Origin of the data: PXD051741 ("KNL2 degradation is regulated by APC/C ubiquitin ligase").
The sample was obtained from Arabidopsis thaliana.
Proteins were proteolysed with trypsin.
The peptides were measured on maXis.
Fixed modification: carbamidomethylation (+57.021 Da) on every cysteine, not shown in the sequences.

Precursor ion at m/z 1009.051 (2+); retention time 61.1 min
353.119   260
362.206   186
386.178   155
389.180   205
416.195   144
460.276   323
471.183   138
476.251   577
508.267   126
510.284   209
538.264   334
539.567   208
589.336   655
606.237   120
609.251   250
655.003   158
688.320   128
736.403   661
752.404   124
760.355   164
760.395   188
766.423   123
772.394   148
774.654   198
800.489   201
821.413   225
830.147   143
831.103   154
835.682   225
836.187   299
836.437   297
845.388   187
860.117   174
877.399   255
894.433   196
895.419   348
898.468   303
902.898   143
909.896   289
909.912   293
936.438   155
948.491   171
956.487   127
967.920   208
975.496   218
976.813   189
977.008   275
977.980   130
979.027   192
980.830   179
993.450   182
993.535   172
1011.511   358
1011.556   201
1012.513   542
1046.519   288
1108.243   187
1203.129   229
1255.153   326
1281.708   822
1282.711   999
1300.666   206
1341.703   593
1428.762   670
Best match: VVYNIFPSGQPELIALEK
Est. probability: 0.90
Chemical formula: C95H149N21O27; Backbone bonds with an ion: 5 of 17; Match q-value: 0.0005; Observed mass: 2016.087 Da; Order not fixed by the main ion series: V1-Y3, P7-I14, A15-K18
Identified fragments:
1282.711  y12 isotope
1281.708  y12
1428.762  y13
736.403  b6
589.336  b5
476.251  b4
538.264  int. YNIF
460.276  y4
389.180  int. FPSG
362.206  b3